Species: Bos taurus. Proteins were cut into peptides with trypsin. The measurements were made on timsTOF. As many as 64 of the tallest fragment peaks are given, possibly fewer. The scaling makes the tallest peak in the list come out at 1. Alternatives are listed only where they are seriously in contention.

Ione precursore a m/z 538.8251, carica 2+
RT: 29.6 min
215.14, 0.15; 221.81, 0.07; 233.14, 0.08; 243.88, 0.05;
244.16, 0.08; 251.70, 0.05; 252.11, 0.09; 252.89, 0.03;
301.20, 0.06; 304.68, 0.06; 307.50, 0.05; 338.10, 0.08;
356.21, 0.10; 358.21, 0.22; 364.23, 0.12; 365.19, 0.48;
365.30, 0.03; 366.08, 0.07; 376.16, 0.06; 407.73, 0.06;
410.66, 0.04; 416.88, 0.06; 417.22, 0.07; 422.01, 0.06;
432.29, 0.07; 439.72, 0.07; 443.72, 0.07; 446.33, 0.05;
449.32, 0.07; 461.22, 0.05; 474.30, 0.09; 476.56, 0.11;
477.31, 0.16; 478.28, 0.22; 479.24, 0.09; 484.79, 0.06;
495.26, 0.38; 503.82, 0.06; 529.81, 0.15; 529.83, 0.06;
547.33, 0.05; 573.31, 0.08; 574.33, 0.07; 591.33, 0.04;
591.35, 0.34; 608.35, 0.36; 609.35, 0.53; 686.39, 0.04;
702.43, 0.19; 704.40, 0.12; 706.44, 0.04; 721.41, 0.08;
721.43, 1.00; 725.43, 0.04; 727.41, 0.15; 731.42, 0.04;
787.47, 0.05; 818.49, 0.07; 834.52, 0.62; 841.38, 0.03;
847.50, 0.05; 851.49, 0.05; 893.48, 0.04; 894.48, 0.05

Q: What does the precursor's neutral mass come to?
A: The m/z less the proton mass (1.00728), all multiplied by 2, is 1075.636 Da.

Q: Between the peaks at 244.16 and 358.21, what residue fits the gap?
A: Taking the difference yields 114.05, in agreement with asparagine (N), residue mass 114.04.

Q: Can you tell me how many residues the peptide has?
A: Length: 9 residues.

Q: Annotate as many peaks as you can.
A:
- y_2, 244.16
- y_5++, 304.68
- b_3, 356.21
- y_3, 358.21
- internal-ILH, 364.23
- internal-LHN, 365.19
- y_8++, 474.30
- internal-IILH, 477.31
- y_4, 495.26
- precursor-H2O++, 529.81
- y_5-NH3, 591.33
- y_5, 608.35
- y_6-NH3, 704.40
- y_6, 721.43
- y_7, 834.52

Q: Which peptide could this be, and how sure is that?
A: EIIILHNPK
Assignment confidence: confident